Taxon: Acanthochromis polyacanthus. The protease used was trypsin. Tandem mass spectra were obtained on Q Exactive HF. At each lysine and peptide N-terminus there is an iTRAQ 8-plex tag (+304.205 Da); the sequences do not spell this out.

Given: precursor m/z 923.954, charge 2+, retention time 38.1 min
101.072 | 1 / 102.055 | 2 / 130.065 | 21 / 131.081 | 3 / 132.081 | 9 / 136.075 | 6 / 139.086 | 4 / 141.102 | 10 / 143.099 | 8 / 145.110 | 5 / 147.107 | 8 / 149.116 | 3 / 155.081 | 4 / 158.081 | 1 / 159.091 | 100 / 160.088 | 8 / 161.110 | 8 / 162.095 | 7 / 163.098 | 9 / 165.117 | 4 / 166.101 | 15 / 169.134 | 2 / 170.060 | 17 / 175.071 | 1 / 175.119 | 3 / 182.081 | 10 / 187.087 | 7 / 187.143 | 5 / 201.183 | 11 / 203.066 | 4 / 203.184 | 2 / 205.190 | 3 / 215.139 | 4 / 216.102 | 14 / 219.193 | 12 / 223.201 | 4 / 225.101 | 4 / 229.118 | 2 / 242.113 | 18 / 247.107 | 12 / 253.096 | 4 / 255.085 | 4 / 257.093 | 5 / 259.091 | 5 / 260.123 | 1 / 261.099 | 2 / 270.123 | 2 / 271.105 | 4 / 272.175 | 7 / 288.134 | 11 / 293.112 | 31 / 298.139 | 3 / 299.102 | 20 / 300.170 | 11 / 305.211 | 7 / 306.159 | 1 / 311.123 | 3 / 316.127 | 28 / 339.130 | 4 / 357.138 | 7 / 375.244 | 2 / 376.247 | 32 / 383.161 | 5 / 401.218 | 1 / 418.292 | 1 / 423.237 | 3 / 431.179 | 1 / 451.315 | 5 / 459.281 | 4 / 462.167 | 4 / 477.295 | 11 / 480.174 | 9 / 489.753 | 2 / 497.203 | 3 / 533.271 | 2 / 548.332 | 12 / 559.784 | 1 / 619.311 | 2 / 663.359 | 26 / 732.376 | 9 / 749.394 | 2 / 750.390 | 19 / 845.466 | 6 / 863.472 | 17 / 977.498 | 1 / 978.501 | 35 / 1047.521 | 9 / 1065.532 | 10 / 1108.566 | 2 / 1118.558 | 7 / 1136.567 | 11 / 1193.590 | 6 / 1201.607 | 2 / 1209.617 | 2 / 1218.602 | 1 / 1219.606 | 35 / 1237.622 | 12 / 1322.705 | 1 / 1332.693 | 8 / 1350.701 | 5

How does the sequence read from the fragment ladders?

The precursor ion (m/z 923.954, charge 2+) has a neutral mass of 1845.893 Da.

y ladder as read from the C-terminus, with water plus a proton (19.018) as the base:
y1 182.081: +163.063 = Y
y2 311.123: +129.042 = E
y3 497.203: +186.080 = W
From: last y ion; to: whole peptide (MH+); difference: 1349.70 = a gap (residues unknown)

Starting from a proton (1.007), the b series reads from the N-terminus:
b1 376.247: +375.240 = A with the terminal +304.21
b2 477.295: +101.048 = T
b3 548.332: +71.037 = A
b4 663.359: +115.027 = D
b5 750.390: +87.031 = S
b6 863.472: +113.082 = L/I
b7 978.501: +115.029 = D
b8 1065.532: +87.031 = S
b9 1136.567: +71.035 = A
b10 1237.622: +101.055 = T
b11 1350.701: +113.079 = L/I
Last b -> MH+ - H2O (whole peptide): 478.19 = a gap (residues unknown)

For the matched peptide, ATADSLDSATLWEY, the calculated mass is 1845.894 Da. The mass differences alone cannot distinguish L from I.

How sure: 99%
Fragment assignments: y1 = 182.081, y2 = 311.123, y3 = 497.203, b1 = 376.247, b2 = 477.295, b3 = 548.332, b4 = 663.359, b5 = 750.390, b6 = 863.472, b7 = 978.501, b8 = 1065.532, b9 = 1136.567, b10 = 1237.622, b11 = 1350.701, y2-H2O = 293.112, b2-H2O = 459.281, b5-H2O = 732.376, b6-H2O = 845.466, b8-H2O = 1047.521, b9-H2O = 1118.558, b10-H2O = 1219.606, b11-H2O = 1332.693, a10 = 1209.617, a11 = 1322.705, int DS-CO = 175.071, int TL-CO = 187.143, int DS = 203.066, int TL = 215.139, int LD = 229.118, int SAT-H2O = 242.113, int SAT = 260.123, int LW-CO = 272.175, int WE-CO = 288.134, int LW = 300.170, int WE = 316.127, int TLW = 401.218, int DSLD = 431.179, Imm-E = 102.055, Imm-Y = 136.075, Imm-W = 159.091, whole tag = 305.211